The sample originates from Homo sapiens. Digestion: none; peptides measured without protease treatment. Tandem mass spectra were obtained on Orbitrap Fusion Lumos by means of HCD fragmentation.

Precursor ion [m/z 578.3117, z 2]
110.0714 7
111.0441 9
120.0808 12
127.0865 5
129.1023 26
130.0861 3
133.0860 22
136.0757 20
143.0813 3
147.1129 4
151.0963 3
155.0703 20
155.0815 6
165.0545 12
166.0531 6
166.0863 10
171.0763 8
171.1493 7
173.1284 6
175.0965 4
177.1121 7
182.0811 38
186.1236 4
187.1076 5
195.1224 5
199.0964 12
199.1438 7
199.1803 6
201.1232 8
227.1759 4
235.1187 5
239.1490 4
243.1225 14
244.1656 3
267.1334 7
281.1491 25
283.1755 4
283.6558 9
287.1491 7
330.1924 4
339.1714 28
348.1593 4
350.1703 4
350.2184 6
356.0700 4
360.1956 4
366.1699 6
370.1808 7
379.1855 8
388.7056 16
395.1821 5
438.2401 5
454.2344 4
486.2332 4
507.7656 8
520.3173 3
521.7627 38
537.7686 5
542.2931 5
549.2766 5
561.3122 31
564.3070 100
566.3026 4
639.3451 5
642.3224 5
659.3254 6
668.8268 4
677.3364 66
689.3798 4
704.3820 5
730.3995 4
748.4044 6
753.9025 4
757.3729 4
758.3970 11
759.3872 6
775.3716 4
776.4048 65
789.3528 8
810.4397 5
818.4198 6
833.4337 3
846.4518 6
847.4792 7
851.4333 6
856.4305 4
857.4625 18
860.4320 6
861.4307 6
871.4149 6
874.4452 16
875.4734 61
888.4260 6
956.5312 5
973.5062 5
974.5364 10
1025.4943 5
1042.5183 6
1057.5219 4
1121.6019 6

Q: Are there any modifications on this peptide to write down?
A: No, nothing to report.

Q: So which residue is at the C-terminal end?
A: Y = tyrosine.

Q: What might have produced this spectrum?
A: HPLSNQVVVY, 99%

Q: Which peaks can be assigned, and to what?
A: y1 = 182.0811 | y2 = 281.1491 | b2 = 235.1187 | b5 = 549.2766 | b6 = 677.3364 | b6²⁺ = 339.1714 | b7 = 776.4048 | b7²⁺ = 388.7056 | b8 = 875.4734 | b8²⁺ = 438.2401 | b9 = 974.5364 | b3-H2O = 330.1924 | b6-H2O = 659.3254 | b7-H2O = 758.3970 | b8-H2O = 857.4625 | b9-H2O = 956.5312 | a7 = 748.4044 | a8 = 847.4792 | int PLSNQV = 639.3451 | imm. H = 110.0714 | imm. Y = 136.0757

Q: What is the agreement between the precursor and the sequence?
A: Calculated m/z: 578.3115; error: +0.4 ppm.

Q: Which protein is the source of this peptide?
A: Phospholipid-transporting ATPase VD (ATP10D, Q9P241), residues 785 to 794.